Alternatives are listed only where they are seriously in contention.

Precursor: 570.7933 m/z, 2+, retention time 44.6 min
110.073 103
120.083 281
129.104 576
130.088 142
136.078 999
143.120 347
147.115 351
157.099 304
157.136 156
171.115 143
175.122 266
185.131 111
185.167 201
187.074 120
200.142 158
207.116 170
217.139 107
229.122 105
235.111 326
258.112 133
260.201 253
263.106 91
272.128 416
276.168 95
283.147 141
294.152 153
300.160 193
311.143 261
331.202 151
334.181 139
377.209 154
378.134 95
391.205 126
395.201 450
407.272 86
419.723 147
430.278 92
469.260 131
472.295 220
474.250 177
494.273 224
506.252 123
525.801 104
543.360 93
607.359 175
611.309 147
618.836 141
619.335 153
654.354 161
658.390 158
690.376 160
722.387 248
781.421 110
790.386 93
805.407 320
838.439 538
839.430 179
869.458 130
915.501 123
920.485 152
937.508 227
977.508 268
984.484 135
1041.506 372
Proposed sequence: VGDFDLVTM(ox)K
Reliability: 0.99
Competing matches: -
PTMs: oxidation on M9; Formula: C50H81N11O17S; Precursor mass error: +16.5 ppm; Explained intensity: 37%; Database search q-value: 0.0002; Order not shown by the fragments: none
Peaks accounted for: 129.104 is a2, 395.201 is y3, 272.128 is b3, 1041.506 is y9, 147.115 is y1, 157.099 is b2, 120.083 is immonium F, 977.508 is y9-CH4SO, 722.387 is y6, 494.273 is y4, 607.359 is y5, 658.390 is y6-CH4SO, 294.152 is y2, 920.485 is y8-CH4SO, 331.202 is y3-CH4SO, 130.088 is y1-NH3, 984.484 is y8, 869.458 is y7, 378.134 is int(DFD), 543.360 is y5-CH4SO
Likely co-fragmented peptide: SKEM(ox)LNALDALETEK, charge 3, m/z 569.96; its peaks: 377.209 is y3, 506.252 is y4, 619.335 is y5, 690.376 is y6, 790.386 is b7, 805.407 is y7

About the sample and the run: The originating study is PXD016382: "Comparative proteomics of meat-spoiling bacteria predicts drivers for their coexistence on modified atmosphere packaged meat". Sample details: material: bacterial cells; medium: meat simulation medium; time: exponential growth phase. The protein sample was treated with trypsin for digestion. MS instrument: Q Exactive HF-X | fragmentation: HCD.